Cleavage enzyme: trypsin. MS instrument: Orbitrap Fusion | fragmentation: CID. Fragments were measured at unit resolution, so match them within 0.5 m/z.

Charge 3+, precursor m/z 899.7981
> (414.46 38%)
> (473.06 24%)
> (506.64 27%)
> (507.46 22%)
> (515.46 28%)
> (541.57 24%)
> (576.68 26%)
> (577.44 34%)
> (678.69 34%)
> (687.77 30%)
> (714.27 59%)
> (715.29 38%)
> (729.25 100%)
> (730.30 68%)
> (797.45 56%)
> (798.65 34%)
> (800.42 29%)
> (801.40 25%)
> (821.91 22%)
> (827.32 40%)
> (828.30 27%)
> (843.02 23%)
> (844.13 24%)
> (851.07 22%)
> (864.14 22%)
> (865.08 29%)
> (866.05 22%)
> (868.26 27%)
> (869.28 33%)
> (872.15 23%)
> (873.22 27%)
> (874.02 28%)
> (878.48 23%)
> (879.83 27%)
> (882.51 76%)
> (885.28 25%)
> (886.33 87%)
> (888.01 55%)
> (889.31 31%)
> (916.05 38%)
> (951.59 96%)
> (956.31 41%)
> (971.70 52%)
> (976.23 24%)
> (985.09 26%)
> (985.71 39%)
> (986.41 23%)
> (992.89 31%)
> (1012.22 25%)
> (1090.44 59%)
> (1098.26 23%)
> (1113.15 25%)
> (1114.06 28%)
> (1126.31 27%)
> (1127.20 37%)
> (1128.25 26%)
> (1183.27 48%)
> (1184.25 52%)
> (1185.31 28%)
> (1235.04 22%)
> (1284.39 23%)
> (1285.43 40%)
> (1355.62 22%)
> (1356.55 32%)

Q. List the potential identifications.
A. (tmt)-LAANDLQGC(cam)AVATGPYHPIWTGR
Assignment confidence: 99%
Alternatives: none found

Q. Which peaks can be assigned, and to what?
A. 678.69 y12(2+) | 714.27 b5 | 729.25 y6 | 827.32 b6 | 872.15 y16(2+) | 985.09 b17(2+) | 992.89 y18(2+) | 1090.44 b19(2+) | 1126.31 y9 | 1183.27 b20(2+) | 1284.39 y11 | 1355.62 y12

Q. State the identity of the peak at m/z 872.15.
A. For m/z 872.15, the assignment is y16(2+): the last 16 residues (GCAVATGPYHPIWTGR), charge 2+.

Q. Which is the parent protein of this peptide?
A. Reticulon-4 receptor (RTN4R, Q9BZR6), residues 301 to 323.

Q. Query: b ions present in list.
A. b5, b6, b17, b19 and b20.